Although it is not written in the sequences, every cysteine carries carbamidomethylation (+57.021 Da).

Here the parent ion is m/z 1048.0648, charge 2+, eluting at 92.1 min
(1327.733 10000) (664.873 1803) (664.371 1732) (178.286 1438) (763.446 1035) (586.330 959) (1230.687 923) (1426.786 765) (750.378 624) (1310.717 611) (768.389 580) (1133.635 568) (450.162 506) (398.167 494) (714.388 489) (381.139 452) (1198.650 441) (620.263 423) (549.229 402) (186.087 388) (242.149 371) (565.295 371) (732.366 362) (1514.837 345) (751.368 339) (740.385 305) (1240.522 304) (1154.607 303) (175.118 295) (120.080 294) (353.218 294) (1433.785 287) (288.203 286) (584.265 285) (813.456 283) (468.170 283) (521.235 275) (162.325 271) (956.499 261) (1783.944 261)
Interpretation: ALQGPDSVPPGVVDAIYGALR (confidence 90%)
Mods: none
Calculated monoisotopic mass: 2094.1110 Da
Bond coverage: 7 of 20
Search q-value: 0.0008
Organism: Homo sapiens
Peak identities:
(1327.733 10000)[y13] (664.873 1803)[y13++ iso1] (664.371 1732)[y13++] (178.286 1438)[?] (763.446 1035)[y7] (586.330 959)[?] (1230.687 923)[y12] (1426.786 765)[y14] (750.378 624)[b8-H2O] (1310.717 611)[y13-NH3] (768.389 580)[b8] (1133.635 568)[y11] (450.162 506)[?] (398.167 494)[QGPD internal] (714.388 489)[?] (381.139 452)[?] (1198.650 441)[?] (620.263 423)[?] (549.229 402)[?] (186.087 388)[QG internal] (242.149 371)[LQ internal] (565.295 371)[PPGVVD internal] (732.366 362)[?] (1514.837 345)[?] (751.368 339)[b8-NH3] (740.385 305)[?] (1240.522 304)[?] (1154.607 303)[?] (175.118 295)[y1] (120.080 294)[?] (353.218 294)[PGVV internal] (1433.785 287)[?] (288.203 286)[y2] (584.265 285)[?] (813.456 283)[?] (468.170 283)[?] (521.235 275)[?] (162.325 271)[?] (956.499 261)[?] (1783.944 261)[?]

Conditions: Organism: Homo sapiens. The study asks how the lysosomal protein TMEM55B coordinates cellular responses to oxidative stress. GFP-tagged TMEM55B (wild type or the PPXY-motif mutant P66A) was immunoprecipitated from U2OS cells treated with or without sodium arsenite, and the interactors and ubiquitination sites of TMEM55B were identified by mass spectrometry. Recorded for this sample: strain: U2OS; material: cells; genotype: overexpression of TMEM55B-GFP; extract: GFP immunoprecipitation, gel bands. The enzyme used for digestion was trypsin. Instrument used: Orbitrap Fusion Lumos. Fragmentation used: HCD.